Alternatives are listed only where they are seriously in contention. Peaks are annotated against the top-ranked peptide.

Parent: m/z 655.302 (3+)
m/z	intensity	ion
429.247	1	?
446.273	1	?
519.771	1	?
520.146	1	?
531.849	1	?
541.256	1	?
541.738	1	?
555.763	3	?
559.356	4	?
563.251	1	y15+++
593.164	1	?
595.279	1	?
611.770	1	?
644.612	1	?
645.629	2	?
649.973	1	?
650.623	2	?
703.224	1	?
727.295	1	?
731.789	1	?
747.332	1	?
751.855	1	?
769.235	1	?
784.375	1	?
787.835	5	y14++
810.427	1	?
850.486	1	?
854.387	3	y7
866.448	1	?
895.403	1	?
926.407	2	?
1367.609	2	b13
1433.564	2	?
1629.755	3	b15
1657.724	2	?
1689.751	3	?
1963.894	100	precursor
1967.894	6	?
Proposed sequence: LYILQASPADAGEYVC[Carbamidomethyl]R with a calcium ion in place of two protons (+37.947 Da); the site is not settled
Match confidence: tentative, 40%
Other possibilities: something unlisted, tentative, 60%
Observed mass: 1962.884 Da

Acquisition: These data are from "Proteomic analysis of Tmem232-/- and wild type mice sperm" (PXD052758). Material from Mus musculus was analysed. Cleavage enzyme: trypsin. Analysis was carried out on timsTOF Pro. Where isotope peaks gave a fragment's charge, it was converted to its singly charged m/z.